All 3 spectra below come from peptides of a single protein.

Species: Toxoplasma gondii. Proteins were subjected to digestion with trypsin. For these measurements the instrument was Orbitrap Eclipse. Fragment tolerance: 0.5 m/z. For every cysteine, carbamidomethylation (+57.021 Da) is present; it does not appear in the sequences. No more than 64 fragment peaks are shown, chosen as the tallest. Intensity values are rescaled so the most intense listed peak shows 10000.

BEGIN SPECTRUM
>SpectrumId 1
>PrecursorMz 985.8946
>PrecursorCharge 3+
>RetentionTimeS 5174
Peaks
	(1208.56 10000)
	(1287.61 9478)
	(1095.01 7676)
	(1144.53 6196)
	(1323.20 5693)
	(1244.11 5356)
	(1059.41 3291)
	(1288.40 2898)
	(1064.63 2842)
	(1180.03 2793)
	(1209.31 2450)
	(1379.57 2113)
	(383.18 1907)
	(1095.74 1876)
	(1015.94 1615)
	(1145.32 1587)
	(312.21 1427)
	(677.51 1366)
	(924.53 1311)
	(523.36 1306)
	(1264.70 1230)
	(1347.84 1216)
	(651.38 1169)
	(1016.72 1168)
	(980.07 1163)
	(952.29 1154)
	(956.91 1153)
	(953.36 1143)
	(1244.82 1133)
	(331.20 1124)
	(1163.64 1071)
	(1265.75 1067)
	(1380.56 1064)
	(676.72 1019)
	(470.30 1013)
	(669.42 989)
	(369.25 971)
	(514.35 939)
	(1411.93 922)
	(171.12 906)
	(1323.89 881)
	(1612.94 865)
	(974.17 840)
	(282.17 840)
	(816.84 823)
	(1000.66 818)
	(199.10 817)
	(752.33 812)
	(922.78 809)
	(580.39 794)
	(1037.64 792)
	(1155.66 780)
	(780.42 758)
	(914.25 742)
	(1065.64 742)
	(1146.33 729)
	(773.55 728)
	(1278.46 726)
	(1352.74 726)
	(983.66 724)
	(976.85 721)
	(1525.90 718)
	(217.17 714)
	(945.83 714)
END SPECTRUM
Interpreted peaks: 924.53 y_9; 1037.64 y_10 +L; 816.84 y_15 2+; 922.78 y_17 2+ +VL; 1015.94 y_19 2+ +GE; 677.51 y_19 3+; 1059.41 y_20 2+ +S; 1095.01 y_21 2+ +A; 1144.53 y_22 2+ +V; 1180.03 y_23 2+ +A; 1208.56 y_24 2+ +G; 1244.11 y_25 2+ +A; 1287.61 y_26 2+ +S; 1323.20 y_27 2+ +A; 1379.57 y_28 2+ +L; 952.29 y_29 3+ +P; 199.10 b_2 +TP; 312.21 b_3 +L; 383.18 b_4 +A; 470.30 b_5 +S; 669.42 b_8 +AGA; 983.66 b_12; 523.36 b_6-H2O; 580.39 b_7-H2O; 651.38 b_8-H2O; 171.12 a_2; 980.07 parent-H2O 3+
Top candidate: TPLASAGAVASGEVLERPLVLPPAVASVQR (prob. 99%)

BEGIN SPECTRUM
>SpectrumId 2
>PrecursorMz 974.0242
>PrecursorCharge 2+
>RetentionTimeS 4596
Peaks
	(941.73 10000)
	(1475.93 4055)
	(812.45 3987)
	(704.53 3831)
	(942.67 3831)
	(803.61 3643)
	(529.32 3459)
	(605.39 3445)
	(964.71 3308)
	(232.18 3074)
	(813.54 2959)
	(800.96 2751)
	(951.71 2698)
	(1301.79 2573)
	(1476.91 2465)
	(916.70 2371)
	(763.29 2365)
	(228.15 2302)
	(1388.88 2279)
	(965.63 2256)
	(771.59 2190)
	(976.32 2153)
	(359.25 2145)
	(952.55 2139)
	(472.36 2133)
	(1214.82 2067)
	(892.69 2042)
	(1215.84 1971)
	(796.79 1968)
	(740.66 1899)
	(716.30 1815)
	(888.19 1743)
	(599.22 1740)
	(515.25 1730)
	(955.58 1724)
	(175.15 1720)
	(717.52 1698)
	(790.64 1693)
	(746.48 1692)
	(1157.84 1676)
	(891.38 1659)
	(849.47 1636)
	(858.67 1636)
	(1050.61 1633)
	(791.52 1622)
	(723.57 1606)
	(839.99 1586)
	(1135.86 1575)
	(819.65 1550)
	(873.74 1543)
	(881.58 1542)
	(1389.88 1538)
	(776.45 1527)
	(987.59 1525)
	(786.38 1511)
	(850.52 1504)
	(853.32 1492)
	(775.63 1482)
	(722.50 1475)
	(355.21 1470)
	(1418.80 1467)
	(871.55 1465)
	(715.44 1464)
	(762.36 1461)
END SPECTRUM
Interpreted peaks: 605.39 y_5; 704.53 y_6 +V; 803.61 y_7 +V; 916.70 y_8 +L; 987.59 y_9 +A; 1157.84 y_11 +GL; 1214.82 y_12 +G; 1301.79 y_13 +S; 1388.88 y_14 +S; 1475.93 y_15 +S; 175.15 b_2 +SS; 359.25 b_4 +AL; 472.36 b_5 +L; 790.64 b_9; 228.15 b_3-H2O; 715.44 b_8-H2O; 964.71 parent-H2O 2+; 1215.84 y_12 iso1; 1389.88 y_14 iso1; 1476.91 y_15 iso1
Top candidate: SSALLSSSGGLALVVSENQK (prob. 99%)

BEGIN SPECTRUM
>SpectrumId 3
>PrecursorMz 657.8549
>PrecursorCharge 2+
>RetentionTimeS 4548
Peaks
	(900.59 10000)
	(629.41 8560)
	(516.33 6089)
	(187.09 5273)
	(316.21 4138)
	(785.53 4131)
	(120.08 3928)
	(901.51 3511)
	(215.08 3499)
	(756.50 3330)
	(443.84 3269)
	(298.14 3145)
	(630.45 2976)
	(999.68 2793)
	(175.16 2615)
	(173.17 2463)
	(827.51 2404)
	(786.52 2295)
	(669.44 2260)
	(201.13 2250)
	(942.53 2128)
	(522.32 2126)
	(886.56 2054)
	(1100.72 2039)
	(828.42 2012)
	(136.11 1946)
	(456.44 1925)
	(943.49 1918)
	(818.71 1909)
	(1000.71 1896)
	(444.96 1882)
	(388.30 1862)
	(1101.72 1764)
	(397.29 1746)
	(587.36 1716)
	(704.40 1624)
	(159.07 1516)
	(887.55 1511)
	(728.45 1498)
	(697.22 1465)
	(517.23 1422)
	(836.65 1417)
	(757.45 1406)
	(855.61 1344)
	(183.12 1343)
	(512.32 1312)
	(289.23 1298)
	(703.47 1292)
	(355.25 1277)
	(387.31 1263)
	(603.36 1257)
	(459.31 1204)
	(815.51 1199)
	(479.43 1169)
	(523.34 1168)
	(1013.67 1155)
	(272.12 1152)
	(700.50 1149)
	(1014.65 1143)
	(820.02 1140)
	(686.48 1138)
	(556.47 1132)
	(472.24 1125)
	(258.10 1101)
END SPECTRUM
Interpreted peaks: 175.16 y_1 +R; 289.23 y_3 +GG; 388.30 y_4 +V; 459.31 y_5 +A; 516.33 y_6 +G; 629.41 y_7 +L; 728.45 y_8 +V; 785.53 y_9 +G; 900.59 y_10 +D; 999.68 y_11 +V; 1100.72 y_12 +T; 215.08 b_2 +DV; 316.21 b_3 +T; 587.36 b_6 +VDG; 686.48 b_7 +V; 298.14 b_3-H2O; 397.29 b_4-H2O; 512.32 b_5-H2O; 187.09 a_2; 387.31 a_4; 517.23 y_6 iso1; 630.45 y_7 iso1; 786.52 y_9 iso1; 901.51 y_10 iso1; 1000.71 y_11 iso1; 1101.72 y_12 iso1
Top candidate: DVTVDGVLGAVGGR (prob. 99%)

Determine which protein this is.
Cupin domain-containing protein (TGME49_213040, S8F8V9).